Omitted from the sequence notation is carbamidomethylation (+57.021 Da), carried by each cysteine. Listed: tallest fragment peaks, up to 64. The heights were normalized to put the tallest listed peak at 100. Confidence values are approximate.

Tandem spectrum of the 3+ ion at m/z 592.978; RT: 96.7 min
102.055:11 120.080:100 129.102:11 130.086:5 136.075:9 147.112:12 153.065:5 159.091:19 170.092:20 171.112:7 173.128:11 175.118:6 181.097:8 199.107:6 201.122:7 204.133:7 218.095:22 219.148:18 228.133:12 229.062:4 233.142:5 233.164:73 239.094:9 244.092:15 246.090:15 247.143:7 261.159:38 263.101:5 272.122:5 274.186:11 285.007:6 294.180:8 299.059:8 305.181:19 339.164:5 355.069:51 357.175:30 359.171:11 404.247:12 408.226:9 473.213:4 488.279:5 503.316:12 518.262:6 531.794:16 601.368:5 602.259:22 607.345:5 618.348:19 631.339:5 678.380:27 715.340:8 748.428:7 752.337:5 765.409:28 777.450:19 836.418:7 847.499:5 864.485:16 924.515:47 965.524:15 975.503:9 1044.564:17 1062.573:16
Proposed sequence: NMINELPTVFDVVTGK
Reliability: 99%
Alternative assignments: nothing close
Mods: none
Share of listed intensity explained: 45%
Bonds covered: 14 of 15
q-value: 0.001
Observed mass: 1775.912 Da
Specificity: one end was not made by the enzyme
Residues whose order the peaks leave open: N1-M2
Explained peaks:
147.112	y1
204.133	y2
305.181	y3
404.247	y4
503.316	y5
618.348	y6
765.409	y7
864.485	y8
965.524	y9
1062.573	y10
531.794	y10(2+)
246.090	b2
359.171	b3
473.213	b4
602.259	b5
715.340	b6
129.102	y1-H2O
130.086	y1-NH3
1044.564	y10-H2O
229.062	b2-NH3
218.095	a2
339.164	internal INE-H2O
357.175	internal INE
102.055	E immonium
120.080	F immonium

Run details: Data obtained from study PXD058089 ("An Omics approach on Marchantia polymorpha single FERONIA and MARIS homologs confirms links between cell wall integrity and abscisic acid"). The sample analysed here came from Marchantia polymorpha. Sample conditions: run type: fraction series; material: thallus with rhizoids; pooled conditions: Tak-1, Tak-2, Mpfer-1, Mpmri-1; extract: strong cation exchange fractionation; fraction: SCX fraction 8. Protein digestion was performed with trypsin. Fragment spectra were generated by HCD and measured on Q Exactive Plus.